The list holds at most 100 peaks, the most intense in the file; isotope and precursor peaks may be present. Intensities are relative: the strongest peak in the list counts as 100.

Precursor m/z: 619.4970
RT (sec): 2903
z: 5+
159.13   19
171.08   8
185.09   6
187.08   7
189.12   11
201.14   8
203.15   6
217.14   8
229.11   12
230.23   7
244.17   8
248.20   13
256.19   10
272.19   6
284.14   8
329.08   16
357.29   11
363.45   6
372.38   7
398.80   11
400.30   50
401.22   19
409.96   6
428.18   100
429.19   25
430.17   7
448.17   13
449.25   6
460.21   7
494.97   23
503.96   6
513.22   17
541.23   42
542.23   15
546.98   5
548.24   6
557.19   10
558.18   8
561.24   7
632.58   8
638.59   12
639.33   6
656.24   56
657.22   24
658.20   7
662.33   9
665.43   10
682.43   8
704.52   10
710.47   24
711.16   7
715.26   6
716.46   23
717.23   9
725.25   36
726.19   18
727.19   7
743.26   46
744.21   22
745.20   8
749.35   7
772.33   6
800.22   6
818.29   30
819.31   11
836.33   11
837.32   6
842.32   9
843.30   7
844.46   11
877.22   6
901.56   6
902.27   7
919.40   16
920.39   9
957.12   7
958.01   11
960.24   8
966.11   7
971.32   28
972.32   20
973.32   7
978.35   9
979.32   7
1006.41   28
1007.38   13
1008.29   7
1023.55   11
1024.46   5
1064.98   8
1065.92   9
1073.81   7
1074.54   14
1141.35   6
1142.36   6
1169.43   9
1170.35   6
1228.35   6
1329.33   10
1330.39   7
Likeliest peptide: RDGVLDSVTDQDSKDSTYSM(cam)SSTLSLTK [about even]; RDGVLDSVTD(cam)QDSKDSTYSMSSTLSLTK [less likely]; RDGVLDSVTDQD(cam)SKDSTYSMSSTLSLTK [less likely]
The doubt is over which residue is modified.
Measured neutral mass: 3092.449 Da
Peak identities (top candidate): 428.18 b4, 656.24 b6, 743.26 b7, 541.23 b5, 725.25 b7-H2O, 1006.41 y9-H2O, 429.19 b4 iso1, 657.22 b6 iso1, 744.21 b7 iso1, 726.19 b7-H2O iso1, 513.22 a5 or y9^2, 329.08 b3, 542.23 b5 iso1, 448.17 y4, 248.20 y2, 1007.38 y9-H2O iso1, 844.46 y15-H2O^2, 836.33 y8, 842.32 b8, 662.33 y6, 1169.43 b11-NH3, 749.35 y7, 561.24 y5, 715.26 a7, 1170.35 b11-NH3 iso1, 639.33 b6-NH3, 837.32 y8 iso1

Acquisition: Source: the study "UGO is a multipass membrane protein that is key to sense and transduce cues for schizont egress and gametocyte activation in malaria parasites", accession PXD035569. Source organism: Plasmodium berghei ANKA. Proteins were proteolysed with trypsin. The mass spectrometer was Orbitrap Fusion Lumos. Fragments were measured at unit resolution, so match them within 0.5 m/z.